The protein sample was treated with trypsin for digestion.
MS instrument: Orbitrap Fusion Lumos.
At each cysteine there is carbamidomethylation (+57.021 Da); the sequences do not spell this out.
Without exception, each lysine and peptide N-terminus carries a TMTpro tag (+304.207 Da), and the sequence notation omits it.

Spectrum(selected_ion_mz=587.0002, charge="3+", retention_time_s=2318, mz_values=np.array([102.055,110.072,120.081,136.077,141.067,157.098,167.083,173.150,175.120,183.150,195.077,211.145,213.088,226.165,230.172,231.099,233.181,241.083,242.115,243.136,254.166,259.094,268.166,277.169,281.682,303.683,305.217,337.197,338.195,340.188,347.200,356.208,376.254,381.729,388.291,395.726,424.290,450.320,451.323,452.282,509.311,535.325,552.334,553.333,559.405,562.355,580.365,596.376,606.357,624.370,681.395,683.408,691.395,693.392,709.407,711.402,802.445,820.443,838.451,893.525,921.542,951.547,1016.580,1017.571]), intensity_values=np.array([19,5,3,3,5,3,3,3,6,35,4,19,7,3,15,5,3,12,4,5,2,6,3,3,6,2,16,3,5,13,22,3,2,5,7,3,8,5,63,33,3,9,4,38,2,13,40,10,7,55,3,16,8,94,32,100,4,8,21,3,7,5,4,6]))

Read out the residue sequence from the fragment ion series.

The precursor ion (m/z 587.0002, charge 3+) has a neutral mass of 1757.979 Da.

y-ion ladder, read starting at the C-terminus, from H2O plus a proton (19.018):
y1 451.323: +432.305 = K(+304.21)
y2 580.365: +129.042 = E
y3 709.407: +129.042 = E
y4 838.451: +129.044 = E
Gap from the last y ion to MH+: 920.54 = an unread stretch

b ions: N-terminus first, starting mass one proton (1.007):
b1 452.282: +451.275 = F with the terminal +304.21
b2 553.333: +101.051 = T
b3 624.370: +71.037 = A
b4 711.402: +87.032 = S
b6 921.542: +210.140 = a gap (could be L/I + P, in either order)

From these steps alone: FTAS[210.140 Da]EEEK.

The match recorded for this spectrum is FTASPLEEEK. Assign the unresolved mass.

Gap 210.140 -> PL (210.137)
Its calculated mass is 1757.970 Da, and the precursor gives 1757.979.

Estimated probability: 99%
Interpreted peaks:
| m/z | ion |
|---|---|
| 102.055 | imm(E) |
| 120.081 | imm(F) |
| 183.150 | int PL-CO |
| 211.145 | int PL |
| 226.165 | y_1++ |
| 231.099 | int EE-CO |
| 241.083 | int EE-H2O |
| 243.136 | int LE |
| 259.094 | int EE |
| 281.682 | y_2-H2O++ |
| 305.217 | whole tag |
| 340.188 | int PLE |
| 424.290 | a_1 |
| 451.323 | y_1 |
| 452.282 | b_1 |
| 535.325 | b_2-H2O |
| 553.333 | b_2 |
| 562.355 | y_2-H2O |
| 580.365 | y_2 |
| 596.376 | a_3 |
| 606.357 | b_3-H2O |
| 624.370 | b_3 |
| 683.408 | a_4 |
| 691.395 | y_3-H2O |
| 693.392 | b_4-H2O |
| 709.407 | y_3 |
| 711.402 | b_4 |
| 820.443 | y_4-H2O |
| 838.451 | y_4 |
| 921.542 | b_6 |